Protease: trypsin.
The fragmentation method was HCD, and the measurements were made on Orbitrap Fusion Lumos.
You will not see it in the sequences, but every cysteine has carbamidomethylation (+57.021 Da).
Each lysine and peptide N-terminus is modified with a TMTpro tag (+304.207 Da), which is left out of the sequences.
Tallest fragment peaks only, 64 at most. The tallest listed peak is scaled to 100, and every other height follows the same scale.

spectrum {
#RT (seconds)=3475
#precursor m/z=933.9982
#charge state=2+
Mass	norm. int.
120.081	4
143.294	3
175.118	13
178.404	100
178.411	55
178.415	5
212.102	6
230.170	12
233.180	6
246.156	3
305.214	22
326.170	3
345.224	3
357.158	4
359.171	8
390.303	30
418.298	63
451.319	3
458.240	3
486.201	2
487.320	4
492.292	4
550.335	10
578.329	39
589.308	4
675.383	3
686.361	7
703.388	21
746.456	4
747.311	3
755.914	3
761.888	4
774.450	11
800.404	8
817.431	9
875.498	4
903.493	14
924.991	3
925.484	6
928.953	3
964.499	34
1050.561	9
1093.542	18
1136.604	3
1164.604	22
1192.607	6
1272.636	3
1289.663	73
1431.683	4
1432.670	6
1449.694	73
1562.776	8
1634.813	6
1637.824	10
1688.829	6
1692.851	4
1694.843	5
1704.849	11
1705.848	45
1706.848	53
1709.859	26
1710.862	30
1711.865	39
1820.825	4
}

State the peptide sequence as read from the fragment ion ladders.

The neutral mass is 1865.982 Da for the 2+ precursor at m/z 933.9982.

y fragments, read from the C-terminus, starting with one water and one proton (19.018):
y1 175.118: +156.100 = R
y2 246.156: +71.038 = A
y3 345.224: +99.068 = V
y4 492.292: +147.068 = F
y6 703.388: +211.096 = a gap consistent with N + P
y7 817.431: +114.043 = N
y8 964.499: +147.068 = F
y9 1093.542: +129.043 = E
y10 1192.607: +99.065 = V
y11 1289.663: +97.056 = P
y12 1449.694: +160.031 = C(+57.02)
Remainder from the last y ion to MH+: 417.30 = L/I with the terminal +304.21

b series | from N-terminus | start H+ (1.007):
b1 418.298: +417.291 = L/I with the terminal +304.21
b2 578.329: +160.031 = C(+57.02)
b3 675.383: +97.054 = P
b4 774.450: +99.067 = V
b5 903.493: +129.043 = E
b6 1050.561: +147.068 = F
b7 1164.604: +114.043 = N

Partial sequence: LCPVEFN{211.096}FVAR. L stands for leucine or isoleucine, which have the same mass.

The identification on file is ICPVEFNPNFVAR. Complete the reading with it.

PN accounts for the 211.096 gap (calc. 211.096).
Calculated mass 1865.978 Da; observed 1865.982 Da.

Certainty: almost certain
Peak identities:
mz,ion
120.08,immonium F
175.12,y1
212.10,int NP
246.16,y2
305.21,intact tag
326.17,int PVE
345.22,y3
357.16,int CPV
359.17,int FNP
390.30,a1
418.30,b1
458.24,int PNFV
486.20,int CPVE
492.29,y4
550.34,a2
578.33,b2
589.31,y5-NH3
675.38,b3
686.36,y6-NH3
703.39,y6
746.46,a4
774.45,b4
800.40,y7-NH3
817.43,y7
875.50,a5
903.49,b5
924.99,parent-H2O^2+
925.48,parent-NH3^2+
964.50,y8
1050.56,b6
1093.54,y9
1136.60,a7
1164.60,b7
1192.61,y10
1272.64,y11-NH3
1289.66,y11
1431.68,y12-H2O
1432.67,y12-NH3
1449.69,y12